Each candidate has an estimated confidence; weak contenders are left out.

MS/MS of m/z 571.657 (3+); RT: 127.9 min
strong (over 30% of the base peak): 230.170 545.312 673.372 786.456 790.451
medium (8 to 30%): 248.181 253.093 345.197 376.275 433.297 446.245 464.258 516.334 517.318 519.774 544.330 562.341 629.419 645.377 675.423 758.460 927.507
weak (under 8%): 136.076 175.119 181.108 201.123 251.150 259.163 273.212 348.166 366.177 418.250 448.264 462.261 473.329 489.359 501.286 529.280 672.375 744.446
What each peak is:
201.123,internal-TV
230.170,cleaved tag
251.150,internal-IH
253.093,internal-HD
345.197,b1
366.177,internal-IHD
376.275,y1
418.250,a2
433.297,y2
446.245,b2
462.261,b6²⁺
464.258,y6²⁺
517.318,a3
519.774,b7²⁺
544.330,y3-H2O
545.312,b3
562.341,y3
645.377,a4
673.372,b4
675.423,y4
758.460,a5
786.456,b5
790.451,y5
927.507,y6
Likeliest peptide: (tmt)-DTVQIHDIT(fo)GK(tmt)
Confidence: 90%
Other contenders: none
PTMs: a TMT 6/10/11-plex tag on the N-terminus, formylation on T9 and a TMT 6/10/11-plex tag on K11; Calculated monoisotopic mass: 1711.9510 Da; Matched intensity: 85%; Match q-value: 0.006; Source protein: Fibrinogen gamma chain (FGG, P02679); Species: Homo sapiens; Neutral mass: 1711.949 Da; Order not fixed by the main ion series: none

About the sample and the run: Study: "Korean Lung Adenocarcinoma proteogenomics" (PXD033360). Organism of origin: Homo sapiens. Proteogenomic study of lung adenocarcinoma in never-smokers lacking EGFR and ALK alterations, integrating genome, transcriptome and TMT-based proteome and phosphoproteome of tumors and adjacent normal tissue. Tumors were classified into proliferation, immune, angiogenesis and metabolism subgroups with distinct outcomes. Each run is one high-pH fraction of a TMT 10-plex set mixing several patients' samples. Cryo-pulverized tissue lysed in 8 M urea, reduced, alkylated, LysC/trypsin digested, TMT 10-plex labelled, high-pH reversed-phase fractionated (24 fractions), nanoLC C18 50 cm, 180 min gradient, Q Exactive DDA HCD. Sample conditions: material: lung tissue; clinical group: never-smoker lung adenocarcinoma without EGFR or ALK alteration; extract: tryptic peptides, high-pH reversed-phase fraction, global proteome; fraction: 16. The peptides result from digestion with trypsin. Acquisition: HCD on Q Exactive.